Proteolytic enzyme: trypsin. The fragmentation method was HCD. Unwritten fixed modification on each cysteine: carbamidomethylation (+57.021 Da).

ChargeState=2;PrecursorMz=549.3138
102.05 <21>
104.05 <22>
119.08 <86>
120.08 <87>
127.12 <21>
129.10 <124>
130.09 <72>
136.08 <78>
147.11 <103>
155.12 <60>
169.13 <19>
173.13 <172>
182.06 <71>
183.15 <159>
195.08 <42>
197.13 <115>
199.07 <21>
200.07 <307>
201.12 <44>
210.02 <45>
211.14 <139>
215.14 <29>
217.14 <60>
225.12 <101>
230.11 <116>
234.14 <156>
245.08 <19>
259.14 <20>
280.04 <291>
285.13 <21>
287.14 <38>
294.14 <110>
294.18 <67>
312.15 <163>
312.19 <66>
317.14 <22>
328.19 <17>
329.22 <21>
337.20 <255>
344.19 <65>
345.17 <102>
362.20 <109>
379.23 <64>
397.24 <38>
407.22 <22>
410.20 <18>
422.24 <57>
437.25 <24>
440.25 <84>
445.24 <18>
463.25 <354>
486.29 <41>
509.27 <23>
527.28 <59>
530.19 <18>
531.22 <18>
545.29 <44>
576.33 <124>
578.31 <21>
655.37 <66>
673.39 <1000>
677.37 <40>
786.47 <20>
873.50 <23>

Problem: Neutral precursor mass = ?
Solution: It is 1096.613 Da, since (m/z − 1.00728) × 2 gives that value.

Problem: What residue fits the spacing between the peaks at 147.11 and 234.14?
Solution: The distance between the peaks is 87.03, which fits the residue mass of serine (S), 87.03.

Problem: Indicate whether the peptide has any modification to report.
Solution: Modified: yes (cyclisation to pyroglutamate on the N-terminus).

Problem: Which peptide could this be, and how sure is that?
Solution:
  (-17.03)-QLSLPLTQSK, probability 0.99

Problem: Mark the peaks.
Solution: 147.11 y1+ +K, 234.14 y2+ +S, 362.20 y3+ +Q, 463.25 y4+ +T, 576.33 y5+ +L, 673.39 y6+ +P, 337.20 y6++, 786.47 y7+ +L, 873.50 y8+ +S, 437.25 y8++, 225.12 b2+ +(-17.03)-QL, 312.15 b3+ +S, 129.10 y1-H2O+, 130.09 y1-NH3+, 344.19 y3-H2O+, 345.17 y3-NH3+, 445.24 y4-H2O+, 655.37 y6-H2O+, 328.19 y6-H2O++, 294.14 b3-H2O+, 407.22 b4-H2O+, 197.13 a2+, 173.13 internal-LS-CO, 183.15 internal-LP-CO, 201.12 internal-LS, 211.14 internal-LP, 215.14 internal-LT, 230.11 internal-TQ, 294.18 internal-PLT-H2O, 312.19 internal-PLT, 317.14 internal-TQS, 440.25 internal-PLTQ, 527.28 internal-PLTQS

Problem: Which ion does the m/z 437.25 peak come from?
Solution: You are looking at y8++ at m/z 437.25, which corresponds to the last 8 residues (SLPLTQSK), charge 2+.

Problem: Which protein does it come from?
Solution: Myotubularin-related protein 12 (MTMR12, Q9C0I1), residues 562 to 571.

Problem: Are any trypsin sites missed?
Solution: None.

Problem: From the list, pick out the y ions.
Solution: y1, y2, y3, y4, y5, y6, y7 and y8.